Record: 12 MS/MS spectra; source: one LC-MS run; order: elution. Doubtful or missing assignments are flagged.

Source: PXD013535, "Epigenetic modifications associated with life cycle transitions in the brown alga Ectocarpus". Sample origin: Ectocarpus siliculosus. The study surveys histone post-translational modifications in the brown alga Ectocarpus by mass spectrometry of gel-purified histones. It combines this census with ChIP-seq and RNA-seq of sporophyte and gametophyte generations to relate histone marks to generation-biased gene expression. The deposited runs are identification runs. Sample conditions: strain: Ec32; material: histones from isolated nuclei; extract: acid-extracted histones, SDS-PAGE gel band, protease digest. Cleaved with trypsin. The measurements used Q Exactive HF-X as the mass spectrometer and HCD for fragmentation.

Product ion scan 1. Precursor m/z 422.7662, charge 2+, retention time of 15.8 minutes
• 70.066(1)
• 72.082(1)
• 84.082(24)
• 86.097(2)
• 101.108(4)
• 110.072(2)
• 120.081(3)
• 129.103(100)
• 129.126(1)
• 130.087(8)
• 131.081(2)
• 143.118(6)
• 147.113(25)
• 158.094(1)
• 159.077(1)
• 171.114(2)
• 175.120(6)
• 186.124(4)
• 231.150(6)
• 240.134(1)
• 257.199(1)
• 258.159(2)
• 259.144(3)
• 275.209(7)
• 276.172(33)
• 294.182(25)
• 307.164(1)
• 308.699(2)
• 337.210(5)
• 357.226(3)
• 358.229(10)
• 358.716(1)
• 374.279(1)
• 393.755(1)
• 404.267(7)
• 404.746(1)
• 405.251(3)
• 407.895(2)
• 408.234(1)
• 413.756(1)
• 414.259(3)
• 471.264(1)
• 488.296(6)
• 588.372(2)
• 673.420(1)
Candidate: KQVDKVK - fair; KQVDVKK - speculative
Observed mass: 843.518 Da
What each peak is under the best match: 147.113 y1+, 374.279 y3+, 588.372 y5+, 358.716 y6++, 471.264 b4+, 129.103 y1-H2O+, 130.087 y1-NH3+, 240.134 b2-NH3+, 101.108 a1+, 413.756 parent-H2O++, 414.259 parent-NH3++, 72.082 V immonium, 84.082 K-NH3 immonium

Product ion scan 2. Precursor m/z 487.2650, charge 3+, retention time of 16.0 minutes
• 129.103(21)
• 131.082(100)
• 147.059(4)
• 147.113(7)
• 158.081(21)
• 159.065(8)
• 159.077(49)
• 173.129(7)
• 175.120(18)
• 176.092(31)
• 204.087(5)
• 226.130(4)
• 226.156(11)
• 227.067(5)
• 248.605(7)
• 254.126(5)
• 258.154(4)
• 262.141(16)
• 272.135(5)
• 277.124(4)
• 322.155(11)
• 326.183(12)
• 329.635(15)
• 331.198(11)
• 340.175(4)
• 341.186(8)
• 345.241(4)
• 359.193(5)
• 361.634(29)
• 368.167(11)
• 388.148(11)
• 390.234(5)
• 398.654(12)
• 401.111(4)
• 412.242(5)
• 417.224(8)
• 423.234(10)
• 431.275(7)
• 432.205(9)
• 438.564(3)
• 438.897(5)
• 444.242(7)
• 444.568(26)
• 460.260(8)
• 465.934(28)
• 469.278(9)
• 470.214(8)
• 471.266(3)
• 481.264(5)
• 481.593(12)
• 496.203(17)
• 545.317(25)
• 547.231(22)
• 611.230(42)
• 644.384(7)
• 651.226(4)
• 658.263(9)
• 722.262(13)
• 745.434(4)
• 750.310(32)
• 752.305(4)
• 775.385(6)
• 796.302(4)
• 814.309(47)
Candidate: GERKPM[Oxidation]TVNAGRK - good
PTMs: oxidation on M6 | Explained intensity: 20% | Protein's organism: Ectocarpus siliculosus | Observed mass: 1458.773 Da
What each peak is: 147.113 y1+, 431.275 y4+, 545.317 y5+, 644.384 y6+, 745.434 y7+, 471.266 b4+, 129.103 y1-H2O+, 159.077 a2+, 465.934 parent-CH4SO+++, 481.264 parent-H2O+++, 481.593 parent-NH3+++

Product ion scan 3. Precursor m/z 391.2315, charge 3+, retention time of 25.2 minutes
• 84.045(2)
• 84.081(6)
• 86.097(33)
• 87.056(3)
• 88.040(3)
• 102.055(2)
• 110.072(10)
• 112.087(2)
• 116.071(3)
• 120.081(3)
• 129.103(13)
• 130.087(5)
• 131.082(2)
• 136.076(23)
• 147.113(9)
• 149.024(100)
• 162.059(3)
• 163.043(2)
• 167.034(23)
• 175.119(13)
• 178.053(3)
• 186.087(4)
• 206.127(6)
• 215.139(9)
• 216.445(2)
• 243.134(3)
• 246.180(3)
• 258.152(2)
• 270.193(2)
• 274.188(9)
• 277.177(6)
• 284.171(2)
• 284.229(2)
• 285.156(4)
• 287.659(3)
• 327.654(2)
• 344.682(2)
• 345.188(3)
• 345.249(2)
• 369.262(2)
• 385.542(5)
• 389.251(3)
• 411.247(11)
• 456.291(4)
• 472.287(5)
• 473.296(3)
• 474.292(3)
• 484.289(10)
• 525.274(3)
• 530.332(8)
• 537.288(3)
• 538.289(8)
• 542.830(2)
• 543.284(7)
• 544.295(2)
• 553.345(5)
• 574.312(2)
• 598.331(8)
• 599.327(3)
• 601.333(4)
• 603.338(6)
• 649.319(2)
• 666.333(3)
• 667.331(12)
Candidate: STRPTVGQVVK - good
PTMs: none | Explained intensity: 14% | Protein's organism: Ectocarpus siliculosus | Observed mass: 1170.673 Da
What each peak is: 147.113 y1+, 246.180 y2+, 345.249 y3+, 530.332 y5+, 542.830 y10++, 345.188 b3+, 543.284 b5+, 129.103 y1-H2O+, 130.087 y1-NH3+, 525.274 b5-H2O+, 84.045 Q-NH3 immonium, 84.081 K-NH3 immonium, 112.087 R-NH3 immonium
Likely co-fragmented peptide: RLVDNYHVR, 3+, precursor 391.22. Ions: 175.119 y1+, 270.193 b2+, 274.188 y2+, 369.262 b3+, 411.247 y3+, 484.289 b4+, 574.312 y4+, 598.331 b5+

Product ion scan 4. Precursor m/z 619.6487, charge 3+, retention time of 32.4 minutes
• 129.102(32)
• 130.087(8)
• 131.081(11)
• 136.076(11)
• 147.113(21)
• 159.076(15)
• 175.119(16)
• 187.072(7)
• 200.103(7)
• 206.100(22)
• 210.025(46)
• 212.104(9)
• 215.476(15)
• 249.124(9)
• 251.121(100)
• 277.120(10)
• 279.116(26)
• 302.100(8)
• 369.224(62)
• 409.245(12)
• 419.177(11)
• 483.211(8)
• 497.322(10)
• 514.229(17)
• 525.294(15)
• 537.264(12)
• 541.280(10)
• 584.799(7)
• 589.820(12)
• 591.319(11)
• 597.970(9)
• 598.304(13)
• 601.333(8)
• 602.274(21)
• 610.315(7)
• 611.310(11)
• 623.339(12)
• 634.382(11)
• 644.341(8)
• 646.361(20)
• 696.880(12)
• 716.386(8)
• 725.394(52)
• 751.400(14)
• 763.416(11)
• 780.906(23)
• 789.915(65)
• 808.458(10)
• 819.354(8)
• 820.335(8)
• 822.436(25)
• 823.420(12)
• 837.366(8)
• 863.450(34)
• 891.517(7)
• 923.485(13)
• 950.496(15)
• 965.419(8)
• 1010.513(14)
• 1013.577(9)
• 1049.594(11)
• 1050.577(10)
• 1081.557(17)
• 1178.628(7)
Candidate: MFEGTLESAKEHKPPR - firm
PTMs: none | Explained intensity: 51% | Protein's organism: Ectocarpus siliculosus | Observed mass: 1855.924 Da
What each peak is: 175.119 y1+, 369.224 y3+, 497.322 y4+, 634.382 y5+, 763.416 y6+, 891.517 y7+, 1049.594 y9+, 525.294 y9++, 1178.628 y10+, 589.820 y10++, 646.361 y11++, 696.880 y12++, 725.394 y13++, 789.915 y14++, 863.450 y15++, 279.116 b2+, 716.386 y13-H2O++, 780.906 y14-H2O++, 251.121 a2+, 131.081 internal GT-CO, 159.076 internal GT, 187.072 internal EG, 249.124 internal FE-CO, 277.120 internal FE
Likely co-fragmented peptide: QHQAAADDAGAAQDVYVK, 3+, precursor 619.96. Ions: 147.113 y1+, 409.245 y3+, 623.339 y5+, 751.400 y6+, 822.436 y7+, 950.496 y9+

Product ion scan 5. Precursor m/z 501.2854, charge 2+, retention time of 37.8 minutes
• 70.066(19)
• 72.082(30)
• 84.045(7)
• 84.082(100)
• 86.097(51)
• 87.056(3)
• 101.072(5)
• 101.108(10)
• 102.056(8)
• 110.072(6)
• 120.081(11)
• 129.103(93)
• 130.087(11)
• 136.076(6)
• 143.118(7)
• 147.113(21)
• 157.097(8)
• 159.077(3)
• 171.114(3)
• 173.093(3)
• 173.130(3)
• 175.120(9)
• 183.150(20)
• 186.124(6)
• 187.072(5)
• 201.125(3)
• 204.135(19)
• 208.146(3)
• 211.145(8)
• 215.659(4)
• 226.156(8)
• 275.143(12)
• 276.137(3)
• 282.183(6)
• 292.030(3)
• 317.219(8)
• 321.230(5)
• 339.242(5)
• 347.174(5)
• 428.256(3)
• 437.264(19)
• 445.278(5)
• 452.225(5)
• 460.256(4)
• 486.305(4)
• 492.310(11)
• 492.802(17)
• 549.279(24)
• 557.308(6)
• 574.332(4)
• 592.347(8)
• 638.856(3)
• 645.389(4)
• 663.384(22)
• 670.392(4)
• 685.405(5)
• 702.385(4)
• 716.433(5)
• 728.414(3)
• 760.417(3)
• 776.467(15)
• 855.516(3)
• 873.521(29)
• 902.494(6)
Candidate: VGEALNASIK - firm
PTMs: none | Explained intensity: 47% | Protein's organism: Ectocarpus siliculosus | Observed mass: 1000.556 Da
What each peak is: 147.113 y1+, 645.389 y6+, 716.433 y7+, 902.494 y9+, 157.097 b2+, 130.087 y1-NH3+, 129.103 a2+, 72.082 V immonium, 84.045 E-H2O immonium, 84.082 K-NH3 immonium, 86.097 L/I immonium, 87.056 N immonium, 101.108 K immonium, 102.056 E immonium

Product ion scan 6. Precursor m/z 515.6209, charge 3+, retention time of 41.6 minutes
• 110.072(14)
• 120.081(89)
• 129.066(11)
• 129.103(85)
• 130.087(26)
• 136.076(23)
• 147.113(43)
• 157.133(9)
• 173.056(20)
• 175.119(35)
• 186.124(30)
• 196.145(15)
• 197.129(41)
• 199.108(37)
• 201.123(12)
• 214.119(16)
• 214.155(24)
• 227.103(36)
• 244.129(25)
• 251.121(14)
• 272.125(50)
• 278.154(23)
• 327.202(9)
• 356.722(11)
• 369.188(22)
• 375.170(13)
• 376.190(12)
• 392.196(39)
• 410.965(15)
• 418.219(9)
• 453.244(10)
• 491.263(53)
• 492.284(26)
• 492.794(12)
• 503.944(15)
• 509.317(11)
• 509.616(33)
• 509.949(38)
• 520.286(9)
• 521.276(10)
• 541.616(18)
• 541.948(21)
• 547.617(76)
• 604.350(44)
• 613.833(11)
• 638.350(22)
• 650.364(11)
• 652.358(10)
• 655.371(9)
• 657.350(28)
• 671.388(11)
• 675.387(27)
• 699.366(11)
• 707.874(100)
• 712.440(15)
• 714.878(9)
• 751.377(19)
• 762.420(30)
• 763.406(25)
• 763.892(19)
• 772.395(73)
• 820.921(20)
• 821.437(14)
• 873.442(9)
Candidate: QLGKVEQSAIVNMK - firm
PTMs: none | Explained intensity: 32% | Protein's organism: Ectocarpus siliculosus | Observed mass: 1543.841 Da
What each peak is: 147.113 y1+, 278.154 y2+, 392.196 y3+, 491.263 y4+, 604.350 y5+, 675.387 y6+, 762.420 y7+, 652.358 y12++, 655.371 b6+, 129.103 y1-H2O+, 130.087 y1-NH3+, 375.170 y3-NH3+, 873.442 y8-NH3+, 638.350 b6-NH3+, 214.155 a2+, 509.616 parent-H2O+++, 509.949 parent-NH3+++, 327.202 internal IVN

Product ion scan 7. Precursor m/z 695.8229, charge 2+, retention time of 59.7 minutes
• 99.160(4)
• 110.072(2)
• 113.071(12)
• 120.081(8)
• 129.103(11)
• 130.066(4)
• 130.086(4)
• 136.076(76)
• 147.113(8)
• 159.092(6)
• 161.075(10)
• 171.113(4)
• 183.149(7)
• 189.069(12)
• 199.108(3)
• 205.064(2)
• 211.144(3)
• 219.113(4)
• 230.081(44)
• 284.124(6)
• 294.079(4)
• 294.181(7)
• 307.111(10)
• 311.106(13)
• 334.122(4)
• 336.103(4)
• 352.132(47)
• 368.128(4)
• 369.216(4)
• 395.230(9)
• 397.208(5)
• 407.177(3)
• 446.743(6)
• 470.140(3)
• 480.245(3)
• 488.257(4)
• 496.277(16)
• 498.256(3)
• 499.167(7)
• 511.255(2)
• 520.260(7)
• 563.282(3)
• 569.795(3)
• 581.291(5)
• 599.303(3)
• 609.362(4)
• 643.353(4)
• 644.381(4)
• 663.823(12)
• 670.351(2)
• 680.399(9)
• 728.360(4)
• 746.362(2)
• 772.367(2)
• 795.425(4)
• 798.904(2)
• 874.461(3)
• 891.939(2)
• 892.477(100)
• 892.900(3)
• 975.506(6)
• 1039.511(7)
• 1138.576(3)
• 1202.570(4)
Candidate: GMYM[Oxidation]PDAITTFK - firm
PTMs: oxidation on M4 | Explained intensity: 70% | Protein's organism: Ectocarpus siliculosus | Observed mass: 1389.631 Da
What each peak is: 147.113 y1+, 294.181 y2+, 395.230 y3+, 496.277 y4+, 609.362 y5+, 680.399 y6+, 795.425 y7+, 892.477 y8+, 446.743 y8++, 1039.511 y9+, 520.260 y9++, 1202.570 y10+, 189.069 b2+, 352.132 b3+, 499.167 b4+, 129.103 y1-H2O+, 130.086 y1-NH3+, 874.461 y8-H2O+, 511.255 y9-H2O++, 1138.576 y10-CH4SO+, 334.122 b3-H2O+, 161.075 a2+, 663.823 parent-CH4SO++, 284.124 internal PDA, 311.106 internal YM[Oxidation], 397.208 internal PDAI, 498.256 internal PDAIT, 599.303 internal PDAITT, 120.081 F immonium, 136.076 Y immonium

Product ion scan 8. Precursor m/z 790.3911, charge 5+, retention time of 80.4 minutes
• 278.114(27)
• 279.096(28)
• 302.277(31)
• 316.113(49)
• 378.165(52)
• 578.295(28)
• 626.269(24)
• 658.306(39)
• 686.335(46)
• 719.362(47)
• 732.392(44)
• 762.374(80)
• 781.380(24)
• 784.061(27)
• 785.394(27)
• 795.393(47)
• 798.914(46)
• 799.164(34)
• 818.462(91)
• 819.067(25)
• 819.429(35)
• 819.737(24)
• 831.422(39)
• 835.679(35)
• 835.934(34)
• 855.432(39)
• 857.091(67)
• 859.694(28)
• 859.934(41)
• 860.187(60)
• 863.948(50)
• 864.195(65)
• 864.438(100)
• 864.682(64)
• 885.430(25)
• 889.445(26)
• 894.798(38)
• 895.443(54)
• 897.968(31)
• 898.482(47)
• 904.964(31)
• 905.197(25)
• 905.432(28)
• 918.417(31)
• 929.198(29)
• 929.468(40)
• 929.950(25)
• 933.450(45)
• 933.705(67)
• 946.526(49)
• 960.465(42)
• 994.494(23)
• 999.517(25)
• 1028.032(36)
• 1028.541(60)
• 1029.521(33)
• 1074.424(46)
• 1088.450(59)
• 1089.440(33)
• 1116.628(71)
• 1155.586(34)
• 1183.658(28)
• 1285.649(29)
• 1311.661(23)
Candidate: RNEDEEATEKLYTLVQHVEVANIKGLQTENYDQA - good
PTMs: none | Explained intensity: 20% | Protein's organism: Ectocarpus siliculosus | Observed mass: 3946.919 Da
What each peak is: 1074.424 b9+, 658.306 b11++, 960.465 b16++, 686.335 b17+++, 719.362 b18+++, 762.374 b19+++, 795.393 b20+++, 819.067 b21+++, 857.091 b22+++, 894.798 b23+++, 316.113 y3-NH3+

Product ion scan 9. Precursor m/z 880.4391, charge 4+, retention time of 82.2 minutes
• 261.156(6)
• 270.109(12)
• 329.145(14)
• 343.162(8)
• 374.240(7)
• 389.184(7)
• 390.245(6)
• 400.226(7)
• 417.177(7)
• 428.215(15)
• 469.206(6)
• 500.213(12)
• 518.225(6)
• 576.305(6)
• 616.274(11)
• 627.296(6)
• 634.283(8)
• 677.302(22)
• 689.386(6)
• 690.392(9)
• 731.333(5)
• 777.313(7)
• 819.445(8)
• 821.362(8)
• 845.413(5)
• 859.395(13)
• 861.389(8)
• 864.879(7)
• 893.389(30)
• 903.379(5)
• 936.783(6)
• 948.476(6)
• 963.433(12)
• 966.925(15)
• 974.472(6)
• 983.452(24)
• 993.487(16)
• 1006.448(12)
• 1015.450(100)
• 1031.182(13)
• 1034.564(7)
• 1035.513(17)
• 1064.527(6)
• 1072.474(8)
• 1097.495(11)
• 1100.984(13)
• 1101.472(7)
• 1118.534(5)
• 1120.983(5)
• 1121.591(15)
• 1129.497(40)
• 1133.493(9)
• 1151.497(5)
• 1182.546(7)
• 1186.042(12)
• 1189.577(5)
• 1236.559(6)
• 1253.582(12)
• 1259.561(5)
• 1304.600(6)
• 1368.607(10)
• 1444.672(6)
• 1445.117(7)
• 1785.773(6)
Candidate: AGAEVIGISSDADHTEFVKENNLSMTLLSDIGGK - good
PTMs: none | Explained intensity: 16% | Protein's organism: Ectocarpus siliculosus | Observed mass: 3517.727 Da
What each peak is: 261.156 y3+, 374.240 y4+, 576.305 y6+, 689.386 y7+, 1034.564 y10+, 1121.591 y11+, 936.783 y26+++, 974.472 y27+++, 993.487 y28+++, 1031.182 y29+++, 329.145 b4+, 428.215 b5+
Likely co-fragmented peptide: NVEGSFPGDFTLGGNPFGSSWDAM[Oxidation]SEETQASKR, 4+, precursor 881.14. Ions: 343.162 b3+, 390.245 y3+, 634.283 b6+, 690.392 y6+, 731.333 b7+, 948.476 y8+, 1035.513 y9+, 1151.497 b11+, 1182.546 y10+, 1253.582 y11+, 1368.607 y12+, 1785.773 y16+

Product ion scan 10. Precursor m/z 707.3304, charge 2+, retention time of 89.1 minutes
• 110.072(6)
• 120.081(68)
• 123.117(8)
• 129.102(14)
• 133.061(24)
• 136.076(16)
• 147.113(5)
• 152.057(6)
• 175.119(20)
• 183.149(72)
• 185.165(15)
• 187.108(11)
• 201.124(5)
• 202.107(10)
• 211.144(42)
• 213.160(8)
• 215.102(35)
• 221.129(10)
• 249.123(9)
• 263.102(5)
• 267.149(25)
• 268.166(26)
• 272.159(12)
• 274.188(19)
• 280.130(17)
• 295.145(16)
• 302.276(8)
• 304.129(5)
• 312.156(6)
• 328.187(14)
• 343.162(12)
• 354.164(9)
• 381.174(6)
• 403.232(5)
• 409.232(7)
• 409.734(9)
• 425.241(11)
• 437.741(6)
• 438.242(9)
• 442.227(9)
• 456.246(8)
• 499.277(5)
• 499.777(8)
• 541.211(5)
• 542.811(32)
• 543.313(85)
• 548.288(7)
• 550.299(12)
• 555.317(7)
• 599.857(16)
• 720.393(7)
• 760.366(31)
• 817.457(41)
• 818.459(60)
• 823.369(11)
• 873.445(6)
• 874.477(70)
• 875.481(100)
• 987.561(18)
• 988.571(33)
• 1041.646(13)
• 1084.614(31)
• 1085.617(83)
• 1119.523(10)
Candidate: FFMDIPDEMLR - good
PTMs: none | Explained intensity: 14% | Protein's organism: Ectocarpus siliculosus | Observed mass: 1412.646 Da
What each peak is: 175.119 y1+, 548.288 y4+, 760.366 y6+, 873.445 y7+, 1119.523 y9+, 295.145 b2+, 541.211 b4+, 267.149 a2+, 120.081 F immonium
Likely co-fragmented peptide: VDLPLGPGLFEVR, 2+, precursor 706.40. Ions: 215.102 b2+, 274.188 y2+, 328.187 b3+, 403.232 y3+, 425.241 b4+, 550.299 y4+, 817.457 y7+, 874.477 y8+, 987.561 y9+, 1084.614 y10+

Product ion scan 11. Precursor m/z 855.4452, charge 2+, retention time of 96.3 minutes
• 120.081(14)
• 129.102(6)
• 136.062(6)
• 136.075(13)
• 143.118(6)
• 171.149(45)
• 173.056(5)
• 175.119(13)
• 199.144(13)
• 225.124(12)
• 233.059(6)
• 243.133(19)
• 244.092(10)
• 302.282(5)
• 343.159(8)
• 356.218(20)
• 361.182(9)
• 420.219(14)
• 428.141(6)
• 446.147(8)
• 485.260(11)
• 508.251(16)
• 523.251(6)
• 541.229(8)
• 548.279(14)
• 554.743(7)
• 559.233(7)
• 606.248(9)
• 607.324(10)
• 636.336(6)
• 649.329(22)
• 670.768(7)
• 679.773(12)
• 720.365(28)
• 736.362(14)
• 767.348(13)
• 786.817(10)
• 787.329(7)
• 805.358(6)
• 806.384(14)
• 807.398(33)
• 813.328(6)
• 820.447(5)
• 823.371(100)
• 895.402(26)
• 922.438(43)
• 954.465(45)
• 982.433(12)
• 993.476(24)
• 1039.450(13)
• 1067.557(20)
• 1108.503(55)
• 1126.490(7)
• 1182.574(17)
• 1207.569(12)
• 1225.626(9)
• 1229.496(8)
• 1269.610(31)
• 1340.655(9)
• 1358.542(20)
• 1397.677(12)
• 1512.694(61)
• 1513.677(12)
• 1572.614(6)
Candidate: [Acetyl]-SILEYNGAAILAM[Oxidation]TGK - good
PTMs: acetylation on the N-terminus and oxidation on M13 | Explained intensity: 10% | Protein's organism: Ectocarpus siliculosus | Observed mass: 1708.876 Da
What each peak is: 523.251 y5+, 636.336 y6+, 820.447 y8+, 1225.626 y12+, 243.133 b2+, 356.218 b3+, 485.260 b4+, 129.102 y1-H2O+, 225.124 b2-H2O+, 136.075 Y immonium

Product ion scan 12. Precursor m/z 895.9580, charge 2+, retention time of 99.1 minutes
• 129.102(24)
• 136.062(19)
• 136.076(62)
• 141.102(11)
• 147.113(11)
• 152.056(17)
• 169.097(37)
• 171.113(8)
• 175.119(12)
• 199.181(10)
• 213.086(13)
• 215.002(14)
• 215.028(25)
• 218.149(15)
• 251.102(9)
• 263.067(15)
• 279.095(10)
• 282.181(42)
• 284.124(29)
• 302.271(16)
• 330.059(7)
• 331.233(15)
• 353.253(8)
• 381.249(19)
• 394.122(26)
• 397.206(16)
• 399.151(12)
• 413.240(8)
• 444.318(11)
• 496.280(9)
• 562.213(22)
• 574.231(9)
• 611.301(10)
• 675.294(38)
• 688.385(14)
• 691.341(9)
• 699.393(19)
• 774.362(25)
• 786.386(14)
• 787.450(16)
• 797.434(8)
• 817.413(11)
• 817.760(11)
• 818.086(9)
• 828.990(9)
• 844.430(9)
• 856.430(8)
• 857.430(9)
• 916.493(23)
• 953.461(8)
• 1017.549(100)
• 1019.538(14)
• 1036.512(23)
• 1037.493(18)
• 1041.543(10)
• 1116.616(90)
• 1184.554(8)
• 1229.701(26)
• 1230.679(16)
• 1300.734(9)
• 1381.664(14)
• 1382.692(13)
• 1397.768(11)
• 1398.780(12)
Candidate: YDDPALVTEVEDILAK - firm
PTMs: none | Explained intensity: 66% | Protein's organism: Ectocarpus siliculosus | Observed mass: 1789.901 Da
What each peak is: 147.113 y1+, 218.149 y2+, 331.233 y3+, 444.318 y4+, 688.385 y6+, 787.450 y7+, 916.493 y8+, 1017.549 y9+, 1116.616 y10+, 1229.701 y11+, 1300.734 y12+, 1397.768 y13+, 699.393 y13++, 279.095 b2+, 394.122 b3+, 562.213 b5+, 675.294 b6+, 774.362 b7+, 129.102 y1-H2O+, 251.102 a2+, 141.102 internal PA-CO, 169.097 internal PA, 213.086 internal DP, 282.181 internal PAL, 284.124 internal DPA, 381.249 internal PALV, 397.206 internal DPAL, 399.151 internal DDPA, 413.240 internal DILA, 136.076 Y immonium, 1398.780 y13+ isotope